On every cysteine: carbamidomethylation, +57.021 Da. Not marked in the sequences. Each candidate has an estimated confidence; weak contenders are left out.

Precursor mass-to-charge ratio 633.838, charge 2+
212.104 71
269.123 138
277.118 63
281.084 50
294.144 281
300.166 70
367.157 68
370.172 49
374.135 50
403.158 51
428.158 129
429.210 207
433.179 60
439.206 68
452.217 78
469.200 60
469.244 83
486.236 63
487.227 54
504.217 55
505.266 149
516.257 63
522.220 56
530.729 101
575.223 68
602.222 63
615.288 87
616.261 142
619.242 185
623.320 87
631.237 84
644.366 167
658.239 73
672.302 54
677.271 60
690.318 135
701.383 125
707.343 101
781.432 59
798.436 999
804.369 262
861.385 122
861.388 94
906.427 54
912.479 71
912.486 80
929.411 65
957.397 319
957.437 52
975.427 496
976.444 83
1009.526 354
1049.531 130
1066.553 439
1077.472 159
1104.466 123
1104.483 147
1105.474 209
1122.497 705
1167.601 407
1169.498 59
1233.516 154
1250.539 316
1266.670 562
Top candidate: VTGPNPGPDATLK 99%
Chemical formula: C55H91N15O19 | Matched intensity: 39% | Bonds covered: 8 of 12 | Organism: Caulobacter vibrioides | Measured neutral mass: 1265.661 Da
Annotation:
212.104 71 none
269.123 138 internal-GPN
277.118 63 none
281.084 50 none
294.144 281 none
300.166 70 none
367.157 68 none
370.172 49 internal-TGPN
374.135 50 none
403.158 51 none
428.158 129 none
429.210 207 none
433.179 60 none
439.206 68 none
452.217 78 b5-NH3
469.200 60 none
469.244 83 b5
486.236 63 none
487.227 54 none
504.217 55 none
505.266 149 y10++
516.257 63 none
522.220 56 none
530.729 101 none
575.223 68 none
602.222 63 none
615.288 87 none
616.261 142 none
619.242 185 none
623.320 87 b7
631.237 84 none
644.366 167 y6
658.239 73 none
672.302 54 none
677.271 60 none
690.318 135 none
701.383 125 y7
707.343 101 none
781.432 59 none
798.436 999 y8
804.369 262 none
861.385 122 none
861.388 94 none
906.427 54 b10
912.479 71 y9
912.486 80 none
929.411 65 none
957.397 319 none
957.437 52 none
975.427 496 none
976.444 83 none
1009.526 354 y10
1049.531 130 y11-NH3
1066.553 439 y11
1077.472 159 none
1104.466 123 none
1104.483 147 none
1105.474 209 none
1122.497 705 none
1167.601 407 y12
1169.498 59 none
1233.516 154 none
1250.539 316 none
1266.670 562 precursor

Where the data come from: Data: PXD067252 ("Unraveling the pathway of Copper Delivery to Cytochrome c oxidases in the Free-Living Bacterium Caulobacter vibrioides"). Sample source (organism): Caulobacter vibrioides NA1000. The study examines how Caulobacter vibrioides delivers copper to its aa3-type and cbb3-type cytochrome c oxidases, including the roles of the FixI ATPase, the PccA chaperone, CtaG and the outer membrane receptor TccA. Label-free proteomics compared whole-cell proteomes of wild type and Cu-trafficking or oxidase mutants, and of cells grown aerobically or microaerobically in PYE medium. Sample conditions: strain: NA1000; material: whole cells. Protease for the digest: trypsin. Tandem mass spectra were obtained on timsTOF Pro.